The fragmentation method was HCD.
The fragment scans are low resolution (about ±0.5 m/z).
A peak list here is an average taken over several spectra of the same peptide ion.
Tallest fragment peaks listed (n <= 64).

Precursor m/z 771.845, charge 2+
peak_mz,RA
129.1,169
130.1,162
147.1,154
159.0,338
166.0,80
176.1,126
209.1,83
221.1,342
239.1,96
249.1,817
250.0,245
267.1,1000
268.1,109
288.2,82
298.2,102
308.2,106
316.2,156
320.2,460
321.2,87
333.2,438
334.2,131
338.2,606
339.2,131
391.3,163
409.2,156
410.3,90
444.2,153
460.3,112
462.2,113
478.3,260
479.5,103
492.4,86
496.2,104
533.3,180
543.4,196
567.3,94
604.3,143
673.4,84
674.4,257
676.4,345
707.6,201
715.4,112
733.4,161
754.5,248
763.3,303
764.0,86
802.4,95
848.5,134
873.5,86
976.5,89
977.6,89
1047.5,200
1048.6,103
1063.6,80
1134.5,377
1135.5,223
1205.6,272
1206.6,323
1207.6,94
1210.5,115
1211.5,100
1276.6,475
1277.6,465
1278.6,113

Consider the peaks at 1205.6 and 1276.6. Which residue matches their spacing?
Subtraction gives 71.0, which matches the residue mass of alanine (A) (71.0).

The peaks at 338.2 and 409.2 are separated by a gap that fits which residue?
The gap is 71.0, which matches alanine (A), residue mass 71.0.

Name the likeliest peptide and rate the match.
EHAASAQDEAAEWK
Est. probability: 0.99

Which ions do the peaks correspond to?
147.1 y1
333.2 y2
462.2 y3
533.3 y4
604.3 y5
733.4 y6
848.5 y7
976.5 y8
1047.5 y9
1134.5 y10
1205.6 y11
1276.6 y12
707.6 y13++
267.1 b2
338.2 b3
409.2 b4
496.2 b5
567.3 b6
1210.5 b12
129.1 y1-H2O
316.2 y2-NH3
444.2 y3-H2O
249.1 b2-H2O
320.2 b3-H2O
391.3 b4-H2O
478.3 b5-H2O
1063.6 b11-H2O
239.1 a2
763.3 precursor-H2O++
159.0 imm W
1048.6 y9 13C
1135.5 y10 13C
1211.5 b12 13C
1277.6 y12 13C

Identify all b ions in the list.
b2, b3, b4, b5, b6 and b12.

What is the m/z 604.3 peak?
m/z 604.3 = y5; the last 5 residues (AAEWK), charge 1+.

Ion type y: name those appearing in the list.
y1, y2, y3, y4, y5, y6, y7, y8, y9, y10, y11, y12 and y13.